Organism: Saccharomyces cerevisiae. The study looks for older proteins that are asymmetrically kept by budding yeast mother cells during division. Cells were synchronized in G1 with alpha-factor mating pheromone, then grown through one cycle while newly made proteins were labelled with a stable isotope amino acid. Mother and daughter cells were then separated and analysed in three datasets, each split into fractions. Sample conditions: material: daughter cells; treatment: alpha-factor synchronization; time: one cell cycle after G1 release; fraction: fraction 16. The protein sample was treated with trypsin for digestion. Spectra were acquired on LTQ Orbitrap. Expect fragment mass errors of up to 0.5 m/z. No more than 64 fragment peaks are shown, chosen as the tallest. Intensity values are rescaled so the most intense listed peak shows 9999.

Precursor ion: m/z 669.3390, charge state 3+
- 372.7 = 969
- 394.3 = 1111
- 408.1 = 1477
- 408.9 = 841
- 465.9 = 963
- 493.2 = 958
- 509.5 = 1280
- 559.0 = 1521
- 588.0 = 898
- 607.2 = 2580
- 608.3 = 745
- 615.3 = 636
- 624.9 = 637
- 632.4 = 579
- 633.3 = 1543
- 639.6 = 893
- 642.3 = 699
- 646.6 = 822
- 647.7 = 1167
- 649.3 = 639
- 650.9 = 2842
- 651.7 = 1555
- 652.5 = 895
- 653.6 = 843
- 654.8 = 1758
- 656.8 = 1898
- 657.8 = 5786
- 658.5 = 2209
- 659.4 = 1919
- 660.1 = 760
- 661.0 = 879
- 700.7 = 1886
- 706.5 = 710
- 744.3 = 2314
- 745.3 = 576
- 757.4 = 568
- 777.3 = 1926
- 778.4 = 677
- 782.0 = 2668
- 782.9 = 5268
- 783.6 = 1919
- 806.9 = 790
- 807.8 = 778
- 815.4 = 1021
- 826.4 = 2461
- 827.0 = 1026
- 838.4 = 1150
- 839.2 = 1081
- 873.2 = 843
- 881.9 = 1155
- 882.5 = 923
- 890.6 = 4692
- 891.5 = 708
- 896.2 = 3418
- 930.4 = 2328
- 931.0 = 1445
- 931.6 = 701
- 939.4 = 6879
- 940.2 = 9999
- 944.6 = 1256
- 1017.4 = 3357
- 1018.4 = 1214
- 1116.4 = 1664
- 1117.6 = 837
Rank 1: KSDIYVAIVSDAHNVC(+57.02)SK - very strong, 99%
Mods: carbamidomethylation on C16
Calculated mass: 2004.9939 Da
Mass error: +0.6 ppm
Cleavages seen: 13 of 17
Species: Saccharomyces cerevisiae
Peak assignments: y17^2 939.4, b8 890.6, y16^2 896.2, y9 1017.4, y12^2 650.9, y14^2 782.0, y5 or b5 607.2, y8 or b17^2 930.4, y6 744.3, b7 777.3, y13^2 or b13^2 700.7, y10 1116.4, y10^2 559.0, y7^2 408.1, y9^2 509.5, y9 isotope 1018.4, y15^2 838.4, y7 815.4, y6^2 or y10^3 372.7, y8^2 465.9, y4 493.2, y10 isotope 1117.6, b15^2 806.9, b6 706.5, b8 isotope 891.5, b7 isotope 778.4, y11^2 615.3, y6 isotope 745.3, b14^2 757.4